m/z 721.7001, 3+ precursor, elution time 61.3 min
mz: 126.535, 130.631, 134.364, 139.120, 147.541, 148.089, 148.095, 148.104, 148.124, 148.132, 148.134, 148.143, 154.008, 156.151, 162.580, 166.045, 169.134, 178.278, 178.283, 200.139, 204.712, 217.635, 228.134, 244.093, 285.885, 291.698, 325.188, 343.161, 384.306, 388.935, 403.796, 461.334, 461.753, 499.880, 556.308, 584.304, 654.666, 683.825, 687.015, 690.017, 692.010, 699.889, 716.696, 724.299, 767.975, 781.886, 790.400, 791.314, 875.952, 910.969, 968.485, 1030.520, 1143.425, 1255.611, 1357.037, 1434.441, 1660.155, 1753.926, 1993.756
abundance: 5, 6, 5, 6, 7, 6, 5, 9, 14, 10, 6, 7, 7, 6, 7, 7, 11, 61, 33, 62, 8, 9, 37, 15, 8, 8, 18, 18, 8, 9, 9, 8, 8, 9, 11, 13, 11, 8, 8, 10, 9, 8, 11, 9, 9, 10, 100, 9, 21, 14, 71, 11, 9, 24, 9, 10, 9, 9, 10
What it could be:
  NLDAGLPVQGPEDSTLHMIR, probability 90%
PTMs: none | Chemical formula: C92H151N27O31S | Calculated mass: 2162.0790 Da | Mass error: -0.2 ppm | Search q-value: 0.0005 | Taxon: Bacillus subtilis | Precursor neutral mass: 2162.078 Da | Order not shown by the fragments: N1-L2, A4-L6, P7-Q9, G10-L16, H17-R20
Annotation: y4 (556.308) | y11 (1255.611) | y14^2 (790.400) | y17^2 (910.969) | y18^2 (968.485) | b2 (228.134) | b3 (343.161) | b6 (584.304) | y12-17^2 (683.825) | y14-17^2 (781.886) | a2 (200.139) | int DAG (244.093) | int PVQ (325.188)

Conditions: Biological source: Bacillus subtilis subsp. subtilis str. 168. Conditions of this sample: strain: 168; material: cells, soluble proteome; treatment: in-cell crosslinking with DSSO; extract: crosslinked peptides enriched by cation exchange and size exclusion chromatography. Proteolysis: trypsin. Instrument | Orbitrap Fusion Lumos.